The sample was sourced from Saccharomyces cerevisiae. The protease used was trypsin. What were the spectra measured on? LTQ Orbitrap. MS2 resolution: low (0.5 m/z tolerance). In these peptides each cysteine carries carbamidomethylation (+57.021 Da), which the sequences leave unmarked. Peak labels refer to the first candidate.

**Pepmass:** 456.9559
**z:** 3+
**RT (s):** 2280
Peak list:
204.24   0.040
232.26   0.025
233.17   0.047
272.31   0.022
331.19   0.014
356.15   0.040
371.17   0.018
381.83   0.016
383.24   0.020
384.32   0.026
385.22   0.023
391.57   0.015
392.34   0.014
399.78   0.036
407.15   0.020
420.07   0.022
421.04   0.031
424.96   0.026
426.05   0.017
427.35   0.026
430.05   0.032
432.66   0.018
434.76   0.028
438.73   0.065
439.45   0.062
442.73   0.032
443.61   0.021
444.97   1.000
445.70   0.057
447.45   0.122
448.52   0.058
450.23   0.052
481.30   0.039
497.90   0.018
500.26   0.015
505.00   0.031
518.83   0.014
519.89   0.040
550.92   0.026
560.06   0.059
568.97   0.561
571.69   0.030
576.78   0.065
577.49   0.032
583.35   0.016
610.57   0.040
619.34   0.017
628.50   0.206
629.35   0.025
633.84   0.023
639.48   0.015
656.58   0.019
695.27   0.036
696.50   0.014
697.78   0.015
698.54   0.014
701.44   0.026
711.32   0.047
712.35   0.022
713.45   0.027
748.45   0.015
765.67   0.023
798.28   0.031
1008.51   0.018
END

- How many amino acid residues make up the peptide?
  12 residues long.

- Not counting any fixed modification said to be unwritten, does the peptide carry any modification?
  Yes, this peptide has a heavy SILAC label on K3 and a heavy SILAC label on K12.

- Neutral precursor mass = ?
  Subtract 1.00728 from the m/z and multiply the result by 3: 1367.846 Da.

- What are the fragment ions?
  {"y4": 481.30, "y6 +TE": 711.32, "y6(2+)": 356.15, "y7 +S": 798.28, "y7(2+)": 399.78, "y9(2+) +PI": 505.00, "y11(2+) +LK(+6)": 628.50, "b8(2+)": 444.97, "y8-H2O(2+)": 447.45, "y6 13C": 712.35}

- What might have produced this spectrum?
  #1 ILK(+6)PISTENLTK(+6) 0.95

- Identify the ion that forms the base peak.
  That peak, m/z 444.97, is b8(2+): the first 8 residues (ILKPISTE), charge 2+.